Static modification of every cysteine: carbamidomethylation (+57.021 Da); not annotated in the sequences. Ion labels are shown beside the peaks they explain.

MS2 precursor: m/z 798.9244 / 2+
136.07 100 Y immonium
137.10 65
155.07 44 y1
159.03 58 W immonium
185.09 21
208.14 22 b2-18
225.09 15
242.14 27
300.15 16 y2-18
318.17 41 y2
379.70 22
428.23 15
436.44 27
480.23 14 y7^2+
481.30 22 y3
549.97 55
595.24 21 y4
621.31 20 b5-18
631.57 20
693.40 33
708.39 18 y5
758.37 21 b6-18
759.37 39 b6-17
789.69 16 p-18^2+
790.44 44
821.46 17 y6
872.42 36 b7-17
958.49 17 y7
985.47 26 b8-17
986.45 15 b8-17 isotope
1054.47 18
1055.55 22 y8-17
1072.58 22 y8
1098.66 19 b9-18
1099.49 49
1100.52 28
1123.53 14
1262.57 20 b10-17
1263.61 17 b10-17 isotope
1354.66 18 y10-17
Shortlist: {"QPLWNHLLNYYK[Label:13C(6)15N(2)]": 0.99}
Formula: C71[13C]6H109N17[15N]2O18; Theoretical neutral mass: 1595.8340 Da; Precursor mass error: +0.2 ppm; Share of listed intensity explained: 60%; Source protein: Regulator of nonsense transcripts 1 (UPF1, Q92900); Location: 893-904; Organism: Homo sapiens; Neutral mass: 1595.834 Da

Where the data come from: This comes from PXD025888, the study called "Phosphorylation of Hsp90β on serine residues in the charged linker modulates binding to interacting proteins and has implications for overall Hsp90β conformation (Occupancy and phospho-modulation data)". Sample: Homo sapiens. Spectra were acquired on Orbitrap Fusion. The fragment scans are low resolution (about ±0.5 m/z).